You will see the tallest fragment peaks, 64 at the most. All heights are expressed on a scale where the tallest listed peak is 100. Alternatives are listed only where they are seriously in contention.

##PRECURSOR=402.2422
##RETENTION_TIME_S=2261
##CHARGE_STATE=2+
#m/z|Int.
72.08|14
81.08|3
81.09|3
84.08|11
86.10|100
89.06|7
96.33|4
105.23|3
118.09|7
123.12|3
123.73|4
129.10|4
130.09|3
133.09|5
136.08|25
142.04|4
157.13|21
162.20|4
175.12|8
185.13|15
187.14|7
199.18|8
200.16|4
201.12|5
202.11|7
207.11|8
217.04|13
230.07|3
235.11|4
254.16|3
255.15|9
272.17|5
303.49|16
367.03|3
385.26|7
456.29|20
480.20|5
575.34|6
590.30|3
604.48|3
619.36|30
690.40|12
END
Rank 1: IAYALPR
Probability: 0.99
Could also be: none
Calculated mass: 802.4701 Da | Precursor mass error: -0.3 ppm | Intensity explained: 61% | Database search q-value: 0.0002 | Protein match: GTPase-GDP dissociation stimulator vimar (vimar, A1Z6S7) | Residues: 483-489 | Taxon: Drosophila melanogaster | Observed mass: 802.470 Da | Residues whose order the peaks leave open: none
Labelled peaks: 86.10 (imm. L/I) | 136.08 (imm. Y) | 157.13 (a2+) | 175.12 (y1+) | 185.13 (b2+) | 207.11 (AY-CO internal) | 235.11 (AY internal) | 255.15 (y2-NH3+) | 272.17 (y2+) | 385.26 (y3+) | 456.29 (y4+) | 619.36 (y5+) | 690.40 (y6+)

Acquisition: Species of origin: Drosophila melanogaster. Sample conditions: material: cultured cells; medium: Schneider's Drosophila medium; time: 48 h. Digest: trypsin. Run on Q Exactive HF, fragmented with HCD.